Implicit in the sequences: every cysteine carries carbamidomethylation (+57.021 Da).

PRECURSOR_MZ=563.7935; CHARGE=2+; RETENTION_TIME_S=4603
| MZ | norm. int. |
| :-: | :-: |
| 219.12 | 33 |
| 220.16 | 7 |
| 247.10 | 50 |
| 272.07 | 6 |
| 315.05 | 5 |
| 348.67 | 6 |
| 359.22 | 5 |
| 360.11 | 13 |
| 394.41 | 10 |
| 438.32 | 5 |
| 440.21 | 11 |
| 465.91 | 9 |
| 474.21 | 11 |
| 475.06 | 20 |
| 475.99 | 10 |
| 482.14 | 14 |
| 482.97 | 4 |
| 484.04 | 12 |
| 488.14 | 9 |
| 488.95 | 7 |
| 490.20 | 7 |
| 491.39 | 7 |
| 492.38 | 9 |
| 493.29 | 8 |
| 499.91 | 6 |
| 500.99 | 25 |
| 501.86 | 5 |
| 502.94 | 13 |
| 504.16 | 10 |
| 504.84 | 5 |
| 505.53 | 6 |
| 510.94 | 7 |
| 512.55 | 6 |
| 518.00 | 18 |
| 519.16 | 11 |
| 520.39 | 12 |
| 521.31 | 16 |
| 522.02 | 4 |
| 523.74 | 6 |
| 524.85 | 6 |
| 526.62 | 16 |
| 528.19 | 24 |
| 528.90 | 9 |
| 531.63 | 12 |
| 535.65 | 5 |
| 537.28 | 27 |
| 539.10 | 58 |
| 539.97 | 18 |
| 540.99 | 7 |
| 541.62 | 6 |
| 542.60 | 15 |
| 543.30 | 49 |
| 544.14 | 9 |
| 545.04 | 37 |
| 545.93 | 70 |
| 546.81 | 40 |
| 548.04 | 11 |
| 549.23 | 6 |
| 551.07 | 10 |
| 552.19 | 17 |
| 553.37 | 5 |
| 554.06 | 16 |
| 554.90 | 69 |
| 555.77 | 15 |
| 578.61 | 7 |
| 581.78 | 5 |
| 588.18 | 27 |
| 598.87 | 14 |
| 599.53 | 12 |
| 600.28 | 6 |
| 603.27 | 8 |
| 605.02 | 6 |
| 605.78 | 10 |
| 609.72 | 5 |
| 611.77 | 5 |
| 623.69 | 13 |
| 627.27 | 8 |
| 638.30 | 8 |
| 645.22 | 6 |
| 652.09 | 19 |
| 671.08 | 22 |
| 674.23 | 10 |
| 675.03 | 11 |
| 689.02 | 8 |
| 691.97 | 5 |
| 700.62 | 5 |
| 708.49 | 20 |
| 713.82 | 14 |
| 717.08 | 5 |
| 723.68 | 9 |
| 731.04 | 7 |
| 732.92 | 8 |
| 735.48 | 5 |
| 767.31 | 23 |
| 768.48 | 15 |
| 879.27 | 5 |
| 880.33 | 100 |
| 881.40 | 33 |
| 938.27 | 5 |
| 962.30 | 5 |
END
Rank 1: FVIDIGTM[Oxidation]SK
P(correct): 0.99
Modified residues: oxidation on M8 | Molecular formula: C50H83N11O16S | Precursor error: -1.4 ppm | Intensity explained: 34% | Bond coverage: 5 of 9
Interpreted peaks:
y8: 880.33
parent-H2O++: 554.90
y5: 539.10
b2: 247.10
a2: 219.12
y8 isotope: 881.40
b5: 588.18
y7: 767.31
b4: 475.06
y6: 652.09
y5 isotope: 539.97
y4: 482.14
b3: 360.11
b6-H2O: 627.27
b6: 645.22
y4 isotope: 482.97

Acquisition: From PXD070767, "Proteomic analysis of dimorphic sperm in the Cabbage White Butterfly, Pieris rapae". Source organism: Pieris rapae rapae. Sample conditions: health: wild-caught adult male. Proteins were cut into peptides with trypsin. The peptide ions were fragmented by CID; the mass spectrometer was Orbitrap Fusion Lumos. MS2 resolution: low (0.5 m/z tolerance).